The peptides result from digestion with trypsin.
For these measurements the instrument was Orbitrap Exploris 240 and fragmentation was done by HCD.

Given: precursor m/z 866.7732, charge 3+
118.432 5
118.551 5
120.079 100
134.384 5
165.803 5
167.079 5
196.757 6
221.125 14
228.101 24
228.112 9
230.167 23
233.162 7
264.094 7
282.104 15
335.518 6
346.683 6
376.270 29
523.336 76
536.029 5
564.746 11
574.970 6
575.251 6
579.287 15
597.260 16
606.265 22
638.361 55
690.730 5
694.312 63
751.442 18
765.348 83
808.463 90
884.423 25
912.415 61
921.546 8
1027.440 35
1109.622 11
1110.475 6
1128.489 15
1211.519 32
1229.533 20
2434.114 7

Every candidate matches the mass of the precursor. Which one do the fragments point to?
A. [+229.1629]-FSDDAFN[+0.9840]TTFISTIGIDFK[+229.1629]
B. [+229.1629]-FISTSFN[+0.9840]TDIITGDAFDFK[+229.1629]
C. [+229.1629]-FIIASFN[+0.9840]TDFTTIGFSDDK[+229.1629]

[+229.1629]-FSDDAFN[+0.9840]TTFISTIGIDFK[+229.1629], candidate A. Series b and y, matched ions: 14 for A, 3 for B and 1 for C.

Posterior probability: 99%
Fragment matches: [(120.079, "immonium F"), (808.463, "y5"), (765.348, "b5"), (523.336, "y2"), (694.312, "b4"), (912.415, "b6"), (638.361, "y3"), (1027.440, "b7"), (1211.519, "b9-H2O"), (376.270, "y1"), (884.423, "a6"), (230.167, "cleaved tag"), (1229.533, "b9"), (751.442, "y4"), (579.287, "b3"), (1128.489, "b8"), (1109.622, "y8"), (921.546, "y6"), (1110.475, "b8-H2O")]